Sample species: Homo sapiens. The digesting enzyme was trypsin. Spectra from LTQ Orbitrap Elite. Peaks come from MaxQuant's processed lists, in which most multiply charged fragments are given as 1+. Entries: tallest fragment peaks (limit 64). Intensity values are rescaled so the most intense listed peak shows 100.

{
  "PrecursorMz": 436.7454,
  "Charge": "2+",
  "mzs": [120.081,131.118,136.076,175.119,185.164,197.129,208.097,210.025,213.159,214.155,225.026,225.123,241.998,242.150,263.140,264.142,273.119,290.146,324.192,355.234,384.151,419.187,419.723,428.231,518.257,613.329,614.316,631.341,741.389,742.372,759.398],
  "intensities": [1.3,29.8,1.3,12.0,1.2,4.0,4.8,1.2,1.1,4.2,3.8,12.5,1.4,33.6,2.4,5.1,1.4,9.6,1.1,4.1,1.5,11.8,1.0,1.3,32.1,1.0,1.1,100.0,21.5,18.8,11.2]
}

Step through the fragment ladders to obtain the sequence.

The uncharged mass of the precursor at m/z 436.7454 (2+) is 871.476 Da.

Here is the y series, read from the C-terminus and starting from water plus a proton (19.018):
y1 175.119: +156.101 = R
y2 290.146: +115.027 = D
y3 419.187: +129.041 = E
y4 518.257: +99.070 = V
y5 631.341: +113.084 = L/I
y6 759.398: +128.057 = Q
What remains between the final y ion and the whole peptide (MH+)? 113.09 = L/I

Stepping through the b ions from the N-terminus, beginning from a proton (1.007):
b2 242.150: +241.143 = a mass that would fit L/I + Q
b3 355.234: +113.084 = L/I

Peptide: LQLVEDR | calculated mass: 871.476 Da. The mass differences alone cannot distinguish L from I.

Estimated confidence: 99%
Peak labels: y5 (631.341); b2 (242.150); y4 (518.257); y6-H2O (741.389); y6-NH3 (742.372); b2-NH3 (225.123); y1 (175.119); y3 (419.187); y6 (759.398); y2 (290.146); a2 (214.155); b3 (355.234); y2-NH3 (273.119); p-NH3 2+ (428.231); int. LV-CO (185.164); int. LV (213.159); y5-NH3 (614.316); y5-H2O (613.329)